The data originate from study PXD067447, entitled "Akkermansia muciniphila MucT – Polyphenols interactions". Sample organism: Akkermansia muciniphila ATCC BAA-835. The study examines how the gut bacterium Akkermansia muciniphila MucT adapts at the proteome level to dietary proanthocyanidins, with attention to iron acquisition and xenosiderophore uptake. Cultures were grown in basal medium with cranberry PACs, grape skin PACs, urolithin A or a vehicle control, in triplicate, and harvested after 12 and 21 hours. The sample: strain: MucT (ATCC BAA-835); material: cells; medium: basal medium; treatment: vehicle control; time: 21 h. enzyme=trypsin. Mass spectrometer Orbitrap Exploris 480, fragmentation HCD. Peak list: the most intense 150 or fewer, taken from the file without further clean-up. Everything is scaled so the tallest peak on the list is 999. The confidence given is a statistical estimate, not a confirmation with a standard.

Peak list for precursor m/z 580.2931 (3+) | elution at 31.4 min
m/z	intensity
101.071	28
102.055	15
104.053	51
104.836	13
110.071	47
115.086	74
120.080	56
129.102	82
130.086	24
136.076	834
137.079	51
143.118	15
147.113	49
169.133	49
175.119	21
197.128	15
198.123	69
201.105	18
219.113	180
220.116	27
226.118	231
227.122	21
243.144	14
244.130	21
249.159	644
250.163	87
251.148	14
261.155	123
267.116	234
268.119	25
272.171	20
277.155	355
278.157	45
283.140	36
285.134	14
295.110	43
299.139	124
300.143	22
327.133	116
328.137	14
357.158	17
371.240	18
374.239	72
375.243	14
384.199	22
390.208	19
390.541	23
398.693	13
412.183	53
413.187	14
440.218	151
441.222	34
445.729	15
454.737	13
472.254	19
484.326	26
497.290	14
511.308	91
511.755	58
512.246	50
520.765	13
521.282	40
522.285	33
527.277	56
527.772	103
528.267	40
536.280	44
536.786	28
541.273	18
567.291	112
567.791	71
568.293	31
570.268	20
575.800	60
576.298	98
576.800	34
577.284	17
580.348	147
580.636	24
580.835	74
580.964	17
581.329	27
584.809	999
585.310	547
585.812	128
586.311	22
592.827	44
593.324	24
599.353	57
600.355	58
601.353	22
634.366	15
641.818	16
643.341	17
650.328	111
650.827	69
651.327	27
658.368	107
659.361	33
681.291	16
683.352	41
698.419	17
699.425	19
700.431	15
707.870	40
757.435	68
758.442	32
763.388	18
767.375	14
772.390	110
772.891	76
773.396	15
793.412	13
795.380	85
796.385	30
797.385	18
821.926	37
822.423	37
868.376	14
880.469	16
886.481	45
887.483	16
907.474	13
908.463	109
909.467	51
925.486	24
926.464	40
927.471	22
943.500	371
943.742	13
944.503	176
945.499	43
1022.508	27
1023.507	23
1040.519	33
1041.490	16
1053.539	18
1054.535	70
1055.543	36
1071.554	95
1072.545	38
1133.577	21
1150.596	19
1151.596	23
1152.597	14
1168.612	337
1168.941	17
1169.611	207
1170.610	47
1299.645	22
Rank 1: LYYMPQGEVFHLNK - confident
Modified residues: none
Calculated monoisotopic mass: 1737.8549 Da
Intensity explained: 75%
Bond coverage: 11 of 13
Ion assignments:
- imm. Q, 101.071
- imm. E, 102.055
- imm. M, 104.053
- imm. H, 110.071
- imm. F, 120.080
- y1-H2O, 129.102
- y1-NH3, 130.086
- imm. Y, 136.076
- imm. Y iso1, 137.079
- y1, 147.113
- internal PQ-CO, 198.123
- internal PQ, 226.118
- internal PQ iso1, 227.122
- y2-H2O, 243.144
- y2-NH3, 244.130
- a2, 249.159
- a2 iso1, 250.163
- y2, 261.155
- internal YM-CO, 267.116
- internal YM-CO iso1, 268.119
- b2, 277.155
- b2 iso1, 278.157
- internal PQG, 283.140
- internal FH, 285.134
- internal YM, 295.110
- internal YY-CO, 299.139
- internal YY-CO iso1, 300.143
- internal YY, 327.133
- internal YY iso1, 328.137
- internal MPQ, 357.158
- y3, 374.239
- y3 iso1, 375.243
- internal PQGE, 412.183
- internal PQGE iso1, 413.187
- b3, 440.218
- b3 iso1, 441.222
- y8(2+), 472.254
- internal VFHL, 497.290
- y9-H2O(2+), 527.277
- y9-NH3(2+), 527.772
- y9(2+), 536.280
- y9(2+) iso1, 536.786
- y10-H2O(2+), 575.800
- y10-NH3(2+), 576.298
- y10-NH3(2+) iso1, 576.800
- y10(2+), 584.809
- y10(2+) iso1, 585.310
- y10(2+) iso2, 585.812
- y10(2+) iso3, 586.311
- y11-NH3(2+), 641.818
- y11(2+), 650.328
- y11(2+) iso1, 650.827
- y11(2+) iso2, 651.327
- y5, 658.368
- y6, 757.435
- y6 iso1, 758.442
- y7, 886.481
- y7 iso1, 887.483
- y8-H2O, 925.486
- y8-NH3, 926.464
- y8-NH3 iso1, 927.471
- y8, 943.500
- y8 iso1, 944.503
- y8 iso2, 945.499
- y9-H2O, 1053.539
- y9-NH3, 1054.535
- y9-NH3 iso1, 1055.543
- y9, 1071.554
- y10-H2O, 1150.596
- y10-H2O iso1, 1151.596
- y10-H2O iso2, 1152.597
- y10, 1168.612
- y10 iso1, 1169.611
- y10 iso2, 1170.610
- y11, 1299.645
Looks chimeric with: HLAAQIGTDMVDIVPR, charge 3, m/z 579.31; its peaks: y1 175.119, b2 251.148, y2 272.171, y3 371.240, y4 484.326, b5 521.282, y5 599.353, b6 634.366, y6 698.419